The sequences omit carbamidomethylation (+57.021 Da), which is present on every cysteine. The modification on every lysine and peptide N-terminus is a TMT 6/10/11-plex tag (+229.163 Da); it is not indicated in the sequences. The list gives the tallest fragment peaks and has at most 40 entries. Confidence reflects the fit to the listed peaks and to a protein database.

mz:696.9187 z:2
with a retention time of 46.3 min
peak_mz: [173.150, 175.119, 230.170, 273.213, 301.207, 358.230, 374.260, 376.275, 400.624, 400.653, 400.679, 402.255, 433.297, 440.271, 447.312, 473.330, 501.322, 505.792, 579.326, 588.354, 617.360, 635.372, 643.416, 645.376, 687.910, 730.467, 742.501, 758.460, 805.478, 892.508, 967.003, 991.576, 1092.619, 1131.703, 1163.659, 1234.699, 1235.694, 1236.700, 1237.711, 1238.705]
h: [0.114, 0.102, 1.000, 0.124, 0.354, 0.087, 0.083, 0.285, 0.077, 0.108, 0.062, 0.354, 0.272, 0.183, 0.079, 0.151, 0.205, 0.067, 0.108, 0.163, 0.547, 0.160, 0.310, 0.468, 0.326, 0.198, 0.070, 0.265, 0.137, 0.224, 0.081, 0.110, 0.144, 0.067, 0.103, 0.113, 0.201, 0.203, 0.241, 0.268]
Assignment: ATVSGLW[+15.9949]GK
Confidence: 0.90
Runners-up: nothing close
Mods: oxidation on W7
Formula: C58[13C]8H107N13[15N]2O17
Explained intensity: 68%
Bonds covered: 8 of 8
Source protein: Hemoglobin subunit beta-2 (P11517)
Species: Rattus norvegicus
Observed mass: 1391.823 Da
Labelled peaks: tag ion 230.170, a1+ 273.213, b1+ 301.207, a2+ 374.260, y1+ 376.275, b2+ 402.255, y2+ 433.297, a3+ 473.330, b3+ 501.322, b4+ 588.354, y3-H2O+ 617.360, y3+ 635.372, b5+ 645.376, prec-H2O++ 687.910, a6+ 730.467, b6+ 758.460, y5+ 805.478, y6+ 892.508, y7+ 991.576, y8+ 1092.619

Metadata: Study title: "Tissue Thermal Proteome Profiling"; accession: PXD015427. The sample was sourced from Rattus norvegicus. The proteins had been digested by trypsin. How were the spectra acquired? On Q Exactive, using HCD.